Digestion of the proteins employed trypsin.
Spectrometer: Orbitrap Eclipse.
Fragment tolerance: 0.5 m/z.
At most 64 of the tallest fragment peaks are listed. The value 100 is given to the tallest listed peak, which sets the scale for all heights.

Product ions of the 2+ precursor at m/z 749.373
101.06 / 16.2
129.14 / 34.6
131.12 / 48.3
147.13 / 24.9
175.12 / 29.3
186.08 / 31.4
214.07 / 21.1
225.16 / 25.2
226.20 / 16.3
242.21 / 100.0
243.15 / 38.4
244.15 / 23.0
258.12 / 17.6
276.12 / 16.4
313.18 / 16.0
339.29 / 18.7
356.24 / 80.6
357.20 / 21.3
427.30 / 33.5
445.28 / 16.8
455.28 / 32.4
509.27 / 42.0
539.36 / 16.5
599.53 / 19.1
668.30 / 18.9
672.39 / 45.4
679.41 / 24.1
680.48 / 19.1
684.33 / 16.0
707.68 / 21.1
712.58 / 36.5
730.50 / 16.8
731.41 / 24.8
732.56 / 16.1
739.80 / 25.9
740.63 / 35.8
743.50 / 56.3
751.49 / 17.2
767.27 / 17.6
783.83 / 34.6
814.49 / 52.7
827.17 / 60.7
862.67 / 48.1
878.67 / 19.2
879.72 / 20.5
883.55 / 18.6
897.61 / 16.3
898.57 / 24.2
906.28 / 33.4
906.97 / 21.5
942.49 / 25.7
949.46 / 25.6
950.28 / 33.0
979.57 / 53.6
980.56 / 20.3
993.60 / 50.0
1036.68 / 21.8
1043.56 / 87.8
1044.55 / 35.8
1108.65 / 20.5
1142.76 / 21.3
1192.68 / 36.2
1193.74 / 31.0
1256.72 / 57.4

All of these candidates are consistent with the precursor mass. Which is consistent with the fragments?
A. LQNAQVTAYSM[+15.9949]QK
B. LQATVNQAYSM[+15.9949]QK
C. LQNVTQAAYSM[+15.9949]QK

C
Matched b and y ions stand at 9 for A, 7 for B and 13 for C.

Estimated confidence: 99%
Peaks accounted for: 129.14 = y1-H2O | 147.13 = y1 | 225.16 = b2-NH3 | 242.21 = b2 | 258.12 = y2-NH3 | 339.29 = b3-NH3 | 356.24 = b3 | 357.20 = b3 13C | 427.30 = a4 | 455.28 = b4 | 509.27 = y4 | 539.36 = b5-NH3 | 672.39 = y5 | 740.63 = precursor-H2O++ | 743.50 = y6 | 814.49 = y7 | 942.49 = y8 | 1043.56 = y9 | 1044.55 = y9 13C | 1142.76 = y10 | 1256.72 = y11